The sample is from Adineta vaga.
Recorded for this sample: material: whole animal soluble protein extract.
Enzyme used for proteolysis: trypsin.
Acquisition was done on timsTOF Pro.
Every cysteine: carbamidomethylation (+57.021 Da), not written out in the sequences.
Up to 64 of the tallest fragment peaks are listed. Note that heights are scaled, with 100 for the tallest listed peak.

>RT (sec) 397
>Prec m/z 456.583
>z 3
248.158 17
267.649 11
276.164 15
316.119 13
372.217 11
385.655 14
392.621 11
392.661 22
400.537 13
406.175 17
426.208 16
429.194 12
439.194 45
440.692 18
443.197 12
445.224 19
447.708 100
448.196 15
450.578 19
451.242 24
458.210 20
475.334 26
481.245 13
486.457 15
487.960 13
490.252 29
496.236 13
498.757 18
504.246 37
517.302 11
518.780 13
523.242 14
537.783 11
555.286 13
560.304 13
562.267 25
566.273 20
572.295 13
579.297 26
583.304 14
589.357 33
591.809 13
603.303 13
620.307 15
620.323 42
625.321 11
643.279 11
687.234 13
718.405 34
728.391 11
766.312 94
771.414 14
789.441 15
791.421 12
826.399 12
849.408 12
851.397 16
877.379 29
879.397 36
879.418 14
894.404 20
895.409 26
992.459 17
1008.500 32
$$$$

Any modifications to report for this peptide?
No, there is none to report.

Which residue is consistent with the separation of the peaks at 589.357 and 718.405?
A residue mass of 129.043, that of glutamate (E), matches the observed gap of 129.048.

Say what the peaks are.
[(248.16, "y2 +TK"), (589.36, "y5 +DII"), (718.41, "y6 +E"), (789.44, "y7 +A"), (591.81, "y10^2 +QQH"), (620.32, "y11^2 +G"), (579.30, "b5"), (894.40, "b8 +AED"), (447.71, "b8^2"), (504.25, "b9^2 +I"), (771.41, "y7-H2O"), (518.78, "y9-H2O^2"), (583.30, "y10-NH3^2"), (562.27, "b5-NH3"), (877.38, "b8-NH3"), (439.19, "b8-NH3^2"), (450.58, "precursor-H2O^3")]

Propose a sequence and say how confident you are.
KGQQHAEDIITK - near certain

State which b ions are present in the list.
b5, b8 and b9.

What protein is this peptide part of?
Reticulon-like protein (EDS130_LOCUS12107, A0A815XDP0, Adineta ricciae), residues 67 to 78 (not unique: other genes encoding it, 1).